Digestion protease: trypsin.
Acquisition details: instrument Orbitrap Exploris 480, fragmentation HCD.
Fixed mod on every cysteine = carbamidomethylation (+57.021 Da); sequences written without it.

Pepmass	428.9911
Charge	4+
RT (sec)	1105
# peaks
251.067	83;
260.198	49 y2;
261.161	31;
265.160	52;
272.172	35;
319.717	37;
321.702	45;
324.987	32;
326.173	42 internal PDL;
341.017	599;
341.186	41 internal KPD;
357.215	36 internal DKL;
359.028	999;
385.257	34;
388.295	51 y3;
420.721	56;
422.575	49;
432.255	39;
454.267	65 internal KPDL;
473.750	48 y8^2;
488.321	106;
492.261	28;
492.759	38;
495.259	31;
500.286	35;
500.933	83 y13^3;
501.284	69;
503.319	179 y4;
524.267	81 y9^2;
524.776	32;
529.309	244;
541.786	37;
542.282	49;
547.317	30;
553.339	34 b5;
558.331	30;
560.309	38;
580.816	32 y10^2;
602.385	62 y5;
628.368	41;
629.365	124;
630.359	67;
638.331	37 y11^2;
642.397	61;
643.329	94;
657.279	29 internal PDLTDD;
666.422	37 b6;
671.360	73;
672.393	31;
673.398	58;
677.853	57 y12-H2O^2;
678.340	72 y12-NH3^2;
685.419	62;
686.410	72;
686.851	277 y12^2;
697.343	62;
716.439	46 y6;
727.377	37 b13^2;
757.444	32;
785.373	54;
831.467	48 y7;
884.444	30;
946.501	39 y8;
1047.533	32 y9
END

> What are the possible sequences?
#1 LVKPDLTDDNVDKLK | 99%

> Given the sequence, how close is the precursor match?
Theory gives m/z 428.9912; the error is then -0.2 ppm.

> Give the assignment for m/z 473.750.
m/z 473.750 represents y8^2, namely the last 8 residues (DDNVDKLK), charge 2+.

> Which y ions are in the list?
y2, y3, y4, y5, y6, y7, y8, y9, y10, y11, y12 and y13.